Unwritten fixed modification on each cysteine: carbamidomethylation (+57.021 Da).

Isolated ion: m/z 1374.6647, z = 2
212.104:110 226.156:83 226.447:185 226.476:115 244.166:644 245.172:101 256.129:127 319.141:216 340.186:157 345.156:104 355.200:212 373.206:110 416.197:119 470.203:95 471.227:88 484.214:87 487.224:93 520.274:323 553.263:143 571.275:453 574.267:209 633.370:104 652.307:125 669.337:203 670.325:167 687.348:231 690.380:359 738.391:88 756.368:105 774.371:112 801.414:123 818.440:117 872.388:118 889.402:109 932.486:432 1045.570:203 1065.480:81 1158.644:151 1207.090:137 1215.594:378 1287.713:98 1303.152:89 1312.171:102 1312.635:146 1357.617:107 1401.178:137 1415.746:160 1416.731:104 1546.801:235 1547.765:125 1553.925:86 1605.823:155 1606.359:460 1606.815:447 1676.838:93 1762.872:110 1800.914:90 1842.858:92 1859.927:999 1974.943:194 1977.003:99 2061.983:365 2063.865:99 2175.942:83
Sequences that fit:
1. GFNPASLSDPSEMEQLLNQGIFEPK (99%)
Modified residues: none
Chemical formula: C121H186N30O41S
Calculated monoisotopic mass: 2747.3112 Da
Precursor error: +1.3 ppm
Intensity explained: 68%
Cleavages seen: 19 of 24
Neutral mass: 2747.315 Da
Identified fragments: int(NP) (212.104), y(2)-H2O (226.156), y(2) (244.166), int(PAS) (256.129), b(3) (319.141), y(3)-H2O (355.200), y(3) (373.206), b(4) (416.197), b(5)-NH3 (470.203), b(5) (487.224), y(4) (520.274), int(PASLSD) (571.275), b(6) (574.267), y(5) (633.370), b(7)-H2O (669.337), b(7)-NH3 (670.325), b(7) (687.348), y(6) (690.380), b(8)-H2O (756.368), b(8) (774.371), y(7)-NH3 (801.414), y(7) (818.440), b(9)-NH3 (872.388), b(9) (889.402), y(8) (932.486), y(9) (1045.570), y(10) (1158.644), y(22)-NH3²⁺ (1207.090), y(22)²⁺ (1215.594), y(12) (1415.746), y(13) (1546.801), y(15) (1762.872), y(16)-NH3 (1842.858), y(16) (1859.927), y(17) (1974.943), y(18) (2061.983)

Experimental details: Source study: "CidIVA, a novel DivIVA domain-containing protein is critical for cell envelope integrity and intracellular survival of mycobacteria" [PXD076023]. Sample details: organism: Mycobacterium smegmatis; material: cell lysate immunoprecipitate; treatment: anti-FLAG pull-down; time: 12 h growth. Digested with trypsin. Note that the data were acquired on orbitrap with HCD fragmentation.